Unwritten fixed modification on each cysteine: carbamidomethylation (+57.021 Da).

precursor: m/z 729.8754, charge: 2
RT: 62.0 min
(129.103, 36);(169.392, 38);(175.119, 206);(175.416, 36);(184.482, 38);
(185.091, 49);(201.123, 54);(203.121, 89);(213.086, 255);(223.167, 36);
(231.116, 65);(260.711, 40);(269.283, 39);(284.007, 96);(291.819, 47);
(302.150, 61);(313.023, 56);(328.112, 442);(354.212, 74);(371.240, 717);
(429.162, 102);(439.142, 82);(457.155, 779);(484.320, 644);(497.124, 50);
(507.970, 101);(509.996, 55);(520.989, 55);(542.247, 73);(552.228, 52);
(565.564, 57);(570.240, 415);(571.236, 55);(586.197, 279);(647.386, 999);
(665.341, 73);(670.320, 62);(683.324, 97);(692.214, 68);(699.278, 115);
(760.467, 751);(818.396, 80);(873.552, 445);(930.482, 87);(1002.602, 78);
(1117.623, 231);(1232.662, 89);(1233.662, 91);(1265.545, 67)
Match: (ac)-SPDDELLYLPVR
Estimated probability: 99%
Modifications: acetylation on the N-terminus | Precursor error: -2.7 ppm | Matched intensity: 81% | Cleavages seen: 9 of 11 | Protein: Tumor protein 63 (TP63, Q9H3D4) | Neutral mass: 1457.736 Da
Peak assignments:
- 175.119: y1
- 371.240: y3
- 484.320: y4
- 647.386: y5
- 760.467: y6
- 873.552: y7
- 1002.602: y8
- 1117.623: y9
- 1232.662: y10
- 457.155: b4
- 586.197: b5
- 699.278: b6
- 354.212: y3-17
- 439.142: b4-18
- 429.162: a4
- 185.091: int. PD-28
- 213.086: int. PD
- 328.112: int. PDD
- 570.240: int. PDDEL
- 683.324: int. PDDELL
- 1233.662: y10+i

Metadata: Sample from Homo sapiens. Proteolytic enzyme: trypsin. For these spectra the fragmentation method was HCD.